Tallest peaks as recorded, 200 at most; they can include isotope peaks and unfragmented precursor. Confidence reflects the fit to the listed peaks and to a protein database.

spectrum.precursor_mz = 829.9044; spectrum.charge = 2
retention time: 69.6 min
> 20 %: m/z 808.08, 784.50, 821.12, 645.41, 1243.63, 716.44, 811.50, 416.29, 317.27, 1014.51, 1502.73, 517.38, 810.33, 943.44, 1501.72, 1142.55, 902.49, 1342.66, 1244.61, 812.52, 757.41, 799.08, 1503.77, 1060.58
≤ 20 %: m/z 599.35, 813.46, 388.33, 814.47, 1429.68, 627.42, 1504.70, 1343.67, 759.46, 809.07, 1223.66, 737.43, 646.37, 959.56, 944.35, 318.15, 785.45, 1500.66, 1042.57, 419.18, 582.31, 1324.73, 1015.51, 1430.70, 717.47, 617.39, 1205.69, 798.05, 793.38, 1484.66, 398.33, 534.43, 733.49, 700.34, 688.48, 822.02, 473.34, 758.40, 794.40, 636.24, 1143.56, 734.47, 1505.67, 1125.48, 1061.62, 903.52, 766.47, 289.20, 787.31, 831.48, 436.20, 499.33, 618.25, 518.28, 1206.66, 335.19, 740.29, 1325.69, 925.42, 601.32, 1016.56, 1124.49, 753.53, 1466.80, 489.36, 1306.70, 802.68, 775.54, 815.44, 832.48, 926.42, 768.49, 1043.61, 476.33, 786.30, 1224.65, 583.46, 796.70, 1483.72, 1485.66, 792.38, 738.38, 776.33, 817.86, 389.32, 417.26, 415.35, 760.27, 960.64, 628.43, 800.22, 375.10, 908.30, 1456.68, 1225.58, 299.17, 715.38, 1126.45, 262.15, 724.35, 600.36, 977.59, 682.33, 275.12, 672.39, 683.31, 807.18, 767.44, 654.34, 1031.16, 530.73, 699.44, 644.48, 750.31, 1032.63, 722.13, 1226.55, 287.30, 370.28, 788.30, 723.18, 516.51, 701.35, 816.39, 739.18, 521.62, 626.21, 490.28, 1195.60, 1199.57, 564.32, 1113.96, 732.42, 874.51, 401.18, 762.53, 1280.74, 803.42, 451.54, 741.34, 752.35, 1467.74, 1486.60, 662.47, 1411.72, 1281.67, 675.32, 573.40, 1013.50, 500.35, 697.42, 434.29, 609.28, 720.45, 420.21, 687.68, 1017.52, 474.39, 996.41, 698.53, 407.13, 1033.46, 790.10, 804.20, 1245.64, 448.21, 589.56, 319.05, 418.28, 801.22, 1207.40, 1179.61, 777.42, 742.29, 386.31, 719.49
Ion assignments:
  335.19 y2+
  436.20 y3+
  599.35 y4+
  700.34 y5+
  757.41 y6+
  943.44 y8+
  1014.51 y9+
  1142.55 y10+
  1243.63 y11+
  1342.66 y12+
  317.27 b1+
  416.29 b2+
  517.38 b3+
  645.41 b4+
  716.44 b5+
  902.49 b7+
  959.56 b8+
  1060.58 b9+
  1223.66 b10+
  1324.73 b11+
  1484.66 b12+
  419.18 y3-NH3+
  582.31 y4-NH3+
  682.33 y5-H2O+
  925.42 y8-H2O+
  1124.49 y10-H2O+
  1125.48 y10-NH3+
  398.33 b2-H2O+
  499.33 b3-H2O+
  627.42 b4-H2O+
  699.44 b5-NH3+
  1042.57 b9-H2O+
  1205.69 b10-H2O+
  1306.70 b11-H2O+
  1466.80 b12-H2O+
  289.20 a1+
  388.33 a2+
  489.36 a3+
  617.39 a4+
  688.48 a5+
  821.12 parent-H2O++
  417.26 b2+ isotope
  420.21 y3-NH3+ isotope
  500.35 b3-H2O+ isotope
  518.28 b3+ isotope
  583.46 y4-NH3+ isotope
  600.36 y4+ isotope
  646.37 b4+ isotope
  701.35 y5+ isotope
  717.47 b5+ isotope
  758.40 y6+ isotope
  903.52 b7+ isotope
  944.35 y8+ isotope
  960.64 b8+ isotope
  1015.51 y9+ isotope
  1061.62 b9+ isotope
  1126.45 y10-NH3+ isotope
  1143.56 y10+ isotope
  1224.65 b10+ isotope
  1244.61 y11+ isotope
  1343.67 y12+ isotope
  1485.66 b12+ isotope
Top candidate: [+229.1629]-SVTQADAGTYTC[+57.0215]R (99%)
PTMs: a TMT 6/10/11-plex tag on the N-terminus and carbamidomethylation on C12 | Elemental formula: C65[13C]4H112N19[15N]O25S | Precursor error: +0.6 ppm | Explained intensity: 51% | Cleavages seen: 11 of 12 | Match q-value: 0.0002 | Protein: Kin of IRRE-like protein 1 (KIRREL1, Q96J84) | Protein's organism: Homo sapiens | Stretches of unproven order: D6-A7

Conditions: Biological source: Homo sapiens. Cleaved with trypsin. Instrument and fragmentation method: Orbitrap Fusion, CID. MS2 resolution: low (0.5 m/z tolerance).